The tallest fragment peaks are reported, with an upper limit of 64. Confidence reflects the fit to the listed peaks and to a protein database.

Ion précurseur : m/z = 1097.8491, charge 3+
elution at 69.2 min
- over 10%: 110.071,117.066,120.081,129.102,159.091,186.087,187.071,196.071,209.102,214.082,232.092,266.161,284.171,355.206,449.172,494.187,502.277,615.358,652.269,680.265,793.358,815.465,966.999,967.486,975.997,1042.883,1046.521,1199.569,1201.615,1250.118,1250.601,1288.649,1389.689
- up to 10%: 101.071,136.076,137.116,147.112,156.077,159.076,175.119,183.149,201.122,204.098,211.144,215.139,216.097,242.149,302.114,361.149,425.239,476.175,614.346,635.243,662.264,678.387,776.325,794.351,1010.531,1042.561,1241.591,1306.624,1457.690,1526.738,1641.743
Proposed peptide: [Carbamidomethyl]-SSFDWLTGSSTDPLVDHTSPSSDSLLFAHK
ID confidence: likely
Other candidates: none close
Measured neutral mass: 3290.525 Da
Marked peaks: immonium H 110.07 | a1 117.07 | immonium F 120.08 | y1-H2O 129.10 | y1 147.11 | internal-TG 159.08 | immonium W 159.09 | internal-PL-CO 183.15 | internal-SL 201.12 | a2 204.10 | internal-AH 209.10 | internal-PL 211.14 | b2-H2O 214.08 | internal-LT 215.14 | b2 232.09 | y2-H2O 266.16 | y2 284.17 | internal-DW 302.11 | y3 355.21 | b3-H2O 361.15 | internal-DPLV 425.24 | b4-H2O 476.18 | b4 494.19 | y4 502.28 | y5 615.36 | a5 652.27 | b5-H2O 662.26 | b5 680.27 | b6 793.36 | y7 815.47 | y18-H2O(2+) 967.00 | y18-NH3(2+) 967.49 | y18(2+) 976.00 | y23(2+) 1199.57 | y11 1201.62 | y24-NH3(2+) 1241.59 | y24(2+) 1250.12 | y12 1288.65 | y25(2+) 1306.62 | y13 1389.69 | y14 1526.74

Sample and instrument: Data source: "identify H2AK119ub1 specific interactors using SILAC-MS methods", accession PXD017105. Sample from Homo sapiens. Recorded for this sample: strain: HEK293T; material: nuclear extract pull-down; extract: mononucleosome pull-down, in-gel digest; bait: H2AK119ub1 mononucleosome and unmodified H2A mononucleosome mixed. Peptides were produced with trypsin as the protease. Data were collected with HCD fragmentation on Q Exactive.